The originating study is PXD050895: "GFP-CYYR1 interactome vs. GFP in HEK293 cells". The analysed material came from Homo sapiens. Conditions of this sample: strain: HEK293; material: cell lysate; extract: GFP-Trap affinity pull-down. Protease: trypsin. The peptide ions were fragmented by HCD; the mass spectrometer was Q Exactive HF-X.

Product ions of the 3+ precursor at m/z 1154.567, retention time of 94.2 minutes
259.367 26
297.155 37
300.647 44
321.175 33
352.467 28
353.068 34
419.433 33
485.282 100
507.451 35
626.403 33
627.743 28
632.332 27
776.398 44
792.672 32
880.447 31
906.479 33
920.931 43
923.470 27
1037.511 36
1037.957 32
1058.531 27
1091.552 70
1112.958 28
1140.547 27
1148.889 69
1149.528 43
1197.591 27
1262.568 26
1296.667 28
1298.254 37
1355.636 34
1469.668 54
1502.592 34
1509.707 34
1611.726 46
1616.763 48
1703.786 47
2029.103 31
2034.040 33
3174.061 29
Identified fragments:
| m/z | ion |
|---|---|
| 920.931 | y18++ |
| 923.470 | b17++ |
| 1058.531 | b10 |
| 1091.552 | y21-H2O++ |
| 1140.547 | y10 |
| 1148.889 | p-NH3+++ |
| 1197.591 | y11 |
| 1355.636 | y13 |
| 1616.763 | y16 |
| 1703.786 | y17 |
Proposed peptide: KLADQCTGLQGFLVFHSFGGGTGSGFTSLLMER
Confidence: weak, 60%